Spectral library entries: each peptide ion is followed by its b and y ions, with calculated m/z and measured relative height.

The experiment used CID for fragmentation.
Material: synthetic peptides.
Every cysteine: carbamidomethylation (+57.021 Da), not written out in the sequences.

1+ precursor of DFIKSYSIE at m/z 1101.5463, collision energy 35
954.493 999 <b8>
726.367 400 <y6>
754.377 300 <b6>
841.409 240 <b7>
986.519 240 <y8>
839.451 200 <y7>
591.314 190 <b5>
376.187 100 <b3>
504.282 60 <b4>
598.272 20 <y5>
348.177 10 <y3>
511.240 10 <y4>

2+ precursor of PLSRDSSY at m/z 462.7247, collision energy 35
714.305 999 <y6>
454.277 490 <b4>
372.188 350 <b7(2+)>
743.368 310 <b7>
182.081 270 <y1>
827.389 200 <y7>
211.144 170 <b2>
269.113 140 <y2>
656.336 140 <b6>
569.304 130 <b5>
357.656 90 <y6(2+)>
328.672 40 <b6(2+)>
356.145 40 <y3>
298.176 30 <b3>
627.273 30 <y5>
285.156 20 <b5(2+)>
414.198 20 <y7(2+)>
314.140 10 <y5(2+)>

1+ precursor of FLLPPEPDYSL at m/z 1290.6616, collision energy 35
917.425 999 <y8>
1030.509 110 <y9>
594.277 40 <y5>
1072.535 40 <b9>
1159.567 40 <b10>
697.392 30 <b6>
820.372 20 <y7>

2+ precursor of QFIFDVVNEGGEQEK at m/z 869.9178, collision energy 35
890.385 999 <y8>
989.453 845 <y9>
647.299 589 <y6>
1203.549 333 <y11>
1350.617 333 <y12>
849.451 282 <b7>
1088.522 282 <y10>
776.342 256 <y7>
590.278 230 <y5>
389.218 205 <b3>
750.382 154 <b6>
276.155 128 <y2>
544.765 128 <y10(2+)>
1092.536 128 <b9>
1206.579 128 <b11>
1463.701 128 <y13>
404.214 102 <y3>
533.257 102 <y4>
651.314 102 <b5>
675.812 102 <y12(2+)>
1335.622 102 <b12>
445.696 77 <y8(2+)>
805.888 77 <y14(2+)>
1149.557 77 <b10>
1592.723 77 <b14>
536.287 51 <b4>
963.493 51 <b8>
388.675 26 <y7(2+)>
602.278 26 <y11(2+)>

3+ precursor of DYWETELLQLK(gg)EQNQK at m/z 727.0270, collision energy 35
950.992 999 <y14(2+)>
857.952 969 <y13(2+)>
793.431 450 <y12(2+)>
678.386 130 <y10(2+)>
742.907 130 <y11(2+)>
279.098 100 <b2>
465.177 100 <b3>
501.272 100 <y7(2+)>
565.302 80 <y8(2+)>
621.844 80 <y9(2+)>
646.315 80 <y5>
444.730 70 <y6(2+)>
594.219 70 <b4>
695.267 40 <b5>
1050.478 40 <b8>
888.453 30 <y6>
937.394 30 <b7>
389.214 20 <y3>
517.273 20 <y4>
767.383 20 <b11(2+)>
824.310 20 <b6>
1032.523 20 <y15(2+)>
831.904 10 <b12(2+)>
1001.537 10 <y7>
1178.536 10 <b9>
1291.620 10 <b10>

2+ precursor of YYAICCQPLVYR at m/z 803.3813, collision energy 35
1095.507 999 <y8>
647.388 619 <y5>
1268.580 430 <b10>
338.182 400 <y2>
775.446 400 <y6>
398.171 390 <b3>
935.477 360 <y7>
640.318 310 <y10(2+)>
959.375 290 <b7>
1208.591 240 <y9>
327.134 210 <b2>
1279.629 200 <y10>
548.257 170 <y8(2+)>
437.251 140 <y3>
604.799 130 <y9(2+)>
671.286 110 <b5>
1169.512 110 <b9>
511.255 100 <b4>
1431.644 100 <b11>
721.850 90 <y11(2+)>
831.316 70 <b6>
550.335 30 <y4>
1056.428 10 <b8>

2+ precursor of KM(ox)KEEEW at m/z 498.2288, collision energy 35
791.360 999 <b6>
205.097 964 <y1>
867.355 827 <y6>
396.184 551 <b6(2+)>
662.318 379 <b5>
720.320 276 <y5>
434.181 172 <y6(2+)>
533.275 172 <b4>
276.138 138 <b2>
334.140 103 <y2>
404.233 103 <b3>
463.182 103 <y3>
331.663 69 <b5(2+)>
360.664 69 <y5(2+)>
592.225 69 <y4>

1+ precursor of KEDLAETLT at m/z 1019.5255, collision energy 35
900.467 999 <b8>
686.336 160 <b6>
787.383 150 <b7>
557.293 60 <b5>
486.256 30 <b4>

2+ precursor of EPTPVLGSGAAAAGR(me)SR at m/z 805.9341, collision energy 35
741.413 999 <y16(2+)>
642.363 90 <y14(2+)>
692.886 50 <y15(2+)>
773.438 40 <y8>
974.513 20 <y11>
544.302 10 <y12(2+)>

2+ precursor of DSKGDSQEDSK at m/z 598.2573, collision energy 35
540.744 999 <y10(2+)>
865.353 689 <y8>
590.242 609 <b6>
962.370 320 <b9>
497.228 240 <y9(2+)>
234.145 200 <y2>
503.210 180 <b5>
693.305 170 <y6>
847.343 130 <b8>
808.332 90 <y7>
349.172 50 <y3>
606.273 50 <y5>
388.183 40 <b4>
478.214 40 <y4>
295.624 30 <b6(2+)>
331.161 30 <b3>
993.448 30 <y9>
718.300 20 <b7>
1049.402 20 <b10>
481.689 10 <b9(2+)>
525.205 10 <b10(2+)>

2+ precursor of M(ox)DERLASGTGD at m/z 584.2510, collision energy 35
732.334 999 <b6>
489.221 643 <b9(2+)>
436.167 525 <y5>
517.732 406 <b10(2+)>
819.367 406 <b7>
876.388 254 <b8>
977.436 237 <b9>
661.297 169 <b5>
507.205 152 <y6>
331.152 135 <b5(2+)>
349.135 135 <y4>
548.213 119 <b4>
292.114 85 <y3>
191.066 68 <y2>
776.390 68 <y8>
410.187 51 <b7(2+)>
438.698 51 <b8(2+)>
620.289 51 <y7>
905.432 51 <y9>
263.070 34 <b2>
392.112 34 <b3>
453.220 34 <y9(2+)>
510.733 34 <y10(2+)>

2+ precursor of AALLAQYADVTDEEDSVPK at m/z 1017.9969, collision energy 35
1304.585 999 <y12>
918.405 904 <y8>
1233.548 880 <y11>
1791.828 690 <b17>
1118.521 642 <y10>
731.409 571 <b7>
1467.649 547 <y13>
802.446 452 <b8>
1117.589 452 <b11>
803.378 380 <y7>
568.345 309 <b6>
545.293 238 <y5>
917.473 238 <b9>
1595.707 238 <y14>
674.336 214 <y6>
982.478 214 <y18(2+)>
890.418 143 <y16(2+)>
1666.744 143 <y15>
430.266 119 <y4>
440.287 119 <b5>
1361.658 119 <b13>
1490.701 119 <b14>
559.764 95 <y10(2+)>
946.960 95 <y17(2+)>
1232.616 95 <b12>
343.234 71 <y3>
798.357 71 <y14(2+)>
1605.728 71 <b15>
1692.760 71 <b16>
833.876 48 <y15(2+)>
369.250 24 <b4>
617.278 24 <y11(2+)>
652.796 24 <y12(2+)>

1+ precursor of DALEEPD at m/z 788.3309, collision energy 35
558.241 999 <b5>
673.304 270 <y6>
429.198 60 <b4>
489.183 40 <y4>
655.293 40 <b6>
300.155 30 <b3>
360.140 30 <y3>
602.267 20 <y5>
231.098 10 <y2>

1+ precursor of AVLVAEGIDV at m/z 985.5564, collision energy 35
753.451 999 <b8>
868.477 609 <b9>
640.366 270 <b7>
583.345 140 <b6>
603.298 80 <y6>
454.302 50 <b5>
532.261 50 <y5>
702.367 40 <y7>
815.451 40 <y8>
914.519 30 <y9>
383.265 20 <b4>